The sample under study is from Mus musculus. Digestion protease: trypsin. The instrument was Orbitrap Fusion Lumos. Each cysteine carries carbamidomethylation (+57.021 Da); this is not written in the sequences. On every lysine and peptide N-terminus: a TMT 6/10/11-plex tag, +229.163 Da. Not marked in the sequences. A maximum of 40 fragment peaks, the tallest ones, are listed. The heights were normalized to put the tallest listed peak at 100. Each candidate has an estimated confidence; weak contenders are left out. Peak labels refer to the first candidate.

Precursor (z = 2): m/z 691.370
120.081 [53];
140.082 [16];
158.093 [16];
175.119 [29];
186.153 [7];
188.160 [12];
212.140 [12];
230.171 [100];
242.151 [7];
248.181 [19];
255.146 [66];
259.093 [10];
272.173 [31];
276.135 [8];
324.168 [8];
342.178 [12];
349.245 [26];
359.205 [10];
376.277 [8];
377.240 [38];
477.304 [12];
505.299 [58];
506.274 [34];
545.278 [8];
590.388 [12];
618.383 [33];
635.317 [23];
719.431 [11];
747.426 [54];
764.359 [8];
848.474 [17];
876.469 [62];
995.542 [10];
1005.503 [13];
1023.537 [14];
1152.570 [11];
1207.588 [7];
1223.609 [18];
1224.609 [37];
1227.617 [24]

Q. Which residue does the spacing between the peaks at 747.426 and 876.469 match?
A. A difference of 129.043 is observed; it matches glutamate (E), residue mass 129.043.

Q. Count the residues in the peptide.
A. Its length is 9 residues.

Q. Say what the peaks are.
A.
mz,ion
175.119,y1
272.173,y2
359.205,y3
506.274,y4
635.317,y5
764.359,y6
1005.503,y8
377.240,b1
505.299,b2
618.383,b3
747.426,b4
876.469,b5
1023.537,b6
158.093,y1-NH3
255.146,y2-NH3
342.178,y3-NH3
349.245,a1
477.304,a2
590.388,a3
719.431,a4
848.474,a5
995.542,a6
242.151,internal QL
259.093,internal EE
120.081,imm. F
230.171,whole tag

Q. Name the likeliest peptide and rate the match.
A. FQLEEFSPR - 99%